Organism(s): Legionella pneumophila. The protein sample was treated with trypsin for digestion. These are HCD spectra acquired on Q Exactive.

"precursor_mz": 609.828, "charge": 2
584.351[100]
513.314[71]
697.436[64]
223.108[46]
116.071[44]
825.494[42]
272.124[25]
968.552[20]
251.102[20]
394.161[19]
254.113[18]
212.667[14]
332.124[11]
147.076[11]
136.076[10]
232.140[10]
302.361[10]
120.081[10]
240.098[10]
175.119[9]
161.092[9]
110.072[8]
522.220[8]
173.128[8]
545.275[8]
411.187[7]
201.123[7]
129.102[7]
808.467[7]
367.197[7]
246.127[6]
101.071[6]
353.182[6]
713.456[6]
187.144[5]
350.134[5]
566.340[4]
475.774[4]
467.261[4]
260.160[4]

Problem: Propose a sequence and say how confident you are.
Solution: SYE[Methyl]QIAPAIGR
Certainty: 90%

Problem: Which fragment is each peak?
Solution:
175.119	y1
232.140	y2
513.314	y5
584.351	y6
697.436	y7
825.494	y8
968.552	y9
251.102	b2
394.161	b3
522.220	b4
808.467	y8-17
475.774	y9-18^2
223.108	a2
254.113	internal-E[Methyl]Q-18
272.124	internal-E[Methyl]Q
101.071	imm(Q)
136.076	imm(Y)